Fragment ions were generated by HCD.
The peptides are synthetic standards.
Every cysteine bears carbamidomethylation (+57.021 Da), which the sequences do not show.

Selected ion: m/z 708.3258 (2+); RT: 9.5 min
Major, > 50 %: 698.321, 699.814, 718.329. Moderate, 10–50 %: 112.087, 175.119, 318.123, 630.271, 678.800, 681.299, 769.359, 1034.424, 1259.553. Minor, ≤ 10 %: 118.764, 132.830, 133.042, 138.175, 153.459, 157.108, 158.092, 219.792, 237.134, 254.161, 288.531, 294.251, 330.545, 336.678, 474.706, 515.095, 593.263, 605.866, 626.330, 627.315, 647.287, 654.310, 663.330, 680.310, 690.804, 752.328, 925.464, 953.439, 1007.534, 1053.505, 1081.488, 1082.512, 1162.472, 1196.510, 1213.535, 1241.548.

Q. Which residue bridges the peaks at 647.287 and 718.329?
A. Observed 71.042, residue mass 71.037, matched to alanine (A).

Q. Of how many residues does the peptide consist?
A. Peptide length = 14 residues.

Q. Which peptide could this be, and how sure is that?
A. RPQGGSDAPSGACR - secure, 99%

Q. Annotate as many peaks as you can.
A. 699.814 -> prec-NH3^2+; 698.321 -> b7; 718.329 -> y7; 681.299 -> b7-NH3; 175.119 -> y1; 769.359 -> b8; 1259.553 -> y13; 318.123 -> y2-NH3; 630.271 -> y13^2+; 112.087 -> immonium R-NH3; 1034.424 -> y11; 157.108 -> y1-H2O; 1081.488 -> b12; 647.287 -> y6; 1213.535 -> a13; 1241.548 -> b13; 1053.505 -> a12; 680.310 -> b7-H2O; 237.134 -> b2-NH3; 1162.472 -> y12; 254.161 -> b2; 752.328 -> b8-NH3; 953.439 -> b10; 158.092 -> y1-NH3; 133.042 -> immonium C(cam)

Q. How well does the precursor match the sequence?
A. Theoretical m/z = 708.3259, thus error = -0.1 ppm.

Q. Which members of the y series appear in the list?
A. y1, y6, y7, y11, y12 and y13.

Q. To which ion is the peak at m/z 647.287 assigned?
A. The annotation at m/z 647.287 is y6, which stands for the last 6 residues (PSGACR), charge 1+.